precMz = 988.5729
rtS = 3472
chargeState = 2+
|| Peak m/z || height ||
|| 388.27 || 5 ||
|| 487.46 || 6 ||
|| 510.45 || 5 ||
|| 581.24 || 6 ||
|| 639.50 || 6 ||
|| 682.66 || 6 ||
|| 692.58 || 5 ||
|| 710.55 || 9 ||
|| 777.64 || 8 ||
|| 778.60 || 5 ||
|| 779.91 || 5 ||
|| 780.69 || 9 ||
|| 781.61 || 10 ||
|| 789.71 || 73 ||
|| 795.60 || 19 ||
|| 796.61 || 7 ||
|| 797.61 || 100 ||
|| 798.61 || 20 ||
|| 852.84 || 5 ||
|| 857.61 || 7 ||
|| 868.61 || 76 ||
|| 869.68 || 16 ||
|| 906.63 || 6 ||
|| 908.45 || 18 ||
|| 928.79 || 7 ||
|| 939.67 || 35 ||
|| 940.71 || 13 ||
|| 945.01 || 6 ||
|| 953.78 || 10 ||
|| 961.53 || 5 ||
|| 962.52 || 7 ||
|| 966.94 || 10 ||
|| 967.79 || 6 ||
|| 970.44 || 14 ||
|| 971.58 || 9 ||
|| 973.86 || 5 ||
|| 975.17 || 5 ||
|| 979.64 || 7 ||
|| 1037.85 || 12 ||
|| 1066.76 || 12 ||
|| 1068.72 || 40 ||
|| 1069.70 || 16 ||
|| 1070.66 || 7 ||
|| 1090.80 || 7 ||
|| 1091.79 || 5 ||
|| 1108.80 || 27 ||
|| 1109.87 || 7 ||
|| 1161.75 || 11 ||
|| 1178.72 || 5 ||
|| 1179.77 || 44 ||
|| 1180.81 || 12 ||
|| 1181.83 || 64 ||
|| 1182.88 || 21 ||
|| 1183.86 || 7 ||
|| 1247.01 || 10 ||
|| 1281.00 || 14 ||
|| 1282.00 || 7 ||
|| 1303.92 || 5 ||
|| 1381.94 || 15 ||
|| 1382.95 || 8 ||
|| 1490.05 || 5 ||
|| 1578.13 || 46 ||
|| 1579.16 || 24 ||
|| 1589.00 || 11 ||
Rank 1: GDLIPVTVIEAAPNVVLQK
How sure: very strong
Next best: n/a
Formula: C90H154N22O27; Monoisotopic mass: 1975.1354 Da; Error: -2.1 ppm; Matched intensity: 78%; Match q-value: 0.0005; Termini: one end was not made by the enzyme; Order not shown by the fragments: G1-I4, P5-V6, P13-V15, L17-K19
Fragment ions: y3 (388.27) | y4 (487.46) | y7 (797.61) | y8 (868.61) | y9 (939.67) | y10 (1068.72) | y11 (1181.83) | y12 (1281.00) | y13 (1381.94) | y15 (1578.13) | y15++ (789.71) | b8 (795.60) | b10 (1037.85) | b11 (1108.80) | b12 (1179.77) | b15 (1490.05) | b16 (1589.00) | b8-H2O (777.64) | b11-H2O (1090.80) | b12-H2O (1161.75) | y15-H2O++ or y7-NH3 (780.69) | precursor-H2O++ (979.64) | b8 M+1 (796.61) | y7 M+1 (798.61) | y8 M+1 (869.68) | y9 M+1 (940.71) | y10 M+1 (1069.70) | b11-H2O M+1 (1091.79) | b11 M+1 (1109.87) | b12 M+1 (1180.81) | y11 M+1 (1182.88) | y12 M+1 (1282.00) | y13 M+1 (1382.95) | y15 M+1 (1579.16)

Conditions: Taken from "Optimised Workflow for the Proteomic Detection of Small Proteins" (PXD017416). The sample analysed here came from Bacillus subtilis subsp. subtilis str. 168. Conditions of this sample: strain: 168 trp+; material: cells (intracellular proteins); extract: Lys-C digest; method: LTQ Orbitrap Elite, CID. The peptide ions were fragmented by CID. Fragment m/z values are accurate only to about 0.5.